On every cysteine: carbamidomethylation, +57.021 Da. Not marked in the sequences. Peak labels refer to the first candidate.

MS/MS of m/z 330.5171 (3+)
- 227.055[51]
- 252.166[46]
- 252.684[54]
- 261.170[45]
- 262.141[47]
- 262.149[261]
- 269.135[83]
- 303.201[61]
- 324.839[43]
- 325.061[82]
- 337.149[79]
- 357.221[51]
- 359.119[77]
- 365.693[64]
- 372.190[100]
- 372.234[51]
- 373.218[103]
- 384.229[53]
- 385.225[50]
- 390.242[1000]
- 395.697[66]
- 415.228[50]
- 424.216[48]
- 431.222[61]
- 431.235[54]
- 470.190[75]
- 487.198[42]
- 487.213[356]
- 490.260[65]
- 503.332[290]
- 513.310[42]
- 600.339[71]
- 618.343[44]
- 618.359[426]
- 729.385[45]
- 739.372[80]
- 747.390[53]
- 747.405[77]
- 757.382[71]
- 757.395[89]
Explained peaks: [(252.166, "y4^2+"), (324.839, "parent-NH3^3+"), (359.119, "int NED"), (365.693, "y6-NH3^2+"), (372.190, "b3"), (372.234, "y3-H2O"), (373.218, "y3-NH3"), (390.242, "y3"), (431.222, "y7^2+"), (470.190, "b4-NH3"), (487.213, "b4"), (503.332, "y4"), (600.339, "y5-H2O"), (618.359, "y5"), (729.385, "y6-H2O"), (747.405, "y6")]
Proposed peptides:
  KNEDISRK (99%)
Modifications: none
Chemical formula: C40H72N14O15
Calculated monoisotopic mass: 988.5302 Da
Bonds covered: 5 of 7
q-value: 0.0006
Stretches of unproven order: S6-K8

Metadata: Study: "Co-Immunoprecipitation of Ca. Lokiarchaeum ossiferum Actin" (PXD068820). The sample was prepared from Candidatus Lokiarchaeum ossiferum. Conditions of this sample: material: formaldehyde-crosslinked cell lysate; treatment: anti-Lokiactin antibody pull-down; extract: immunoprecipitation, on-bead digest. The proteins had been digested by trypsin. Acquired on timsTOF HT.